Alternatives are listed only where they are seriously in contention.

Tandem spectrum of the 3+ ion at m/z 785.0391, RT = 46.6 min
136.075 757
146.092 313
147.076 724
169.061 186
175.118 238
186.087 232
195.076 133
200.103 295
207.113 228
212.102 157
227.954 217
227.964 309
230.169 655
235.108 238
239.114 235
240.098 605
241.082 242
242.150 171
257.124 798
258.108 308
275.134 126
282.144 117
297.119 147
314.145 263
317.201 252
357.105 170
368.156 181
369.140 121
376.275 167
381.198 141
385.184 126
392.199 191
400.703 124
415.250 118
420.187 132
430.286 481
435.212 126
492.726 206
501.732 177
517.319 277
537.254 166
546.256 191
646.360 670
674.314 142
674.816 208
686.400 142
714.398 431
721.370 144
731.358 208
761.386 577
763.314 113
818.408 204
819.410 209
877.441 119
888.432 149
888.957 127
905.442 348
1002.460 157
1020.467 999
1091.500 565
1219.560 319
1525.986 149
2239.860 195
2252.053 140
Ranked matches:
#1 (tmt)-SISEDGSDAQQLAYAGQQQQ 99%
Molecular formula: C94[13C]4H154N27[15N]O39
Calculated monoisotopic mass: 2352.1033 Da
Backbone bonds with an ion: 12 of 19
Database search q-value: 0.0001
From protein: SP558 protein (Osi14, Q9NH68)
Location: 249-268
Species: Drosophila melanogaster
Residues the ladder does not order: Q11-Q18
What each peak is: 147.076 y1+, 275.134 y2+, 317.201 b1+, 430.286 b2+, 517.319 b3+, 646.360 b4+, 761.386 b5+, 818.408 b6+, 905.442 b7+, 1020.467 b8+, 1091.500 b9+, 1219.560 b10+, 257.124 y2-H2O+, 258.108 y2-NH3+, 385.184 y3-H2O+, 1002.460 b8-H2O+, 877.441 a7+, 314.145 internal GQQ, 420.187 internal YAGQ, 136.075 imm Y, 230.169 tag ion, 819.410 b6+ 13C

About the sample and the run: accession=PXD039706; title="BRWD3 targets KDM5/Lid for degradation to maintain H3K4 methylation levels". The sample comes from Drosophila melanogaster. The sample: material: embryos; time: 18-24 h after egg laying; extract: anti-HA immunoprecipitation; mixed conditions: BRWD3-HA IP and Oregon-R control IP, 3 replicates each. Protein digestion was performed with trypsin. Data were collected with HCD fragmentation on Orbitrap Fusion.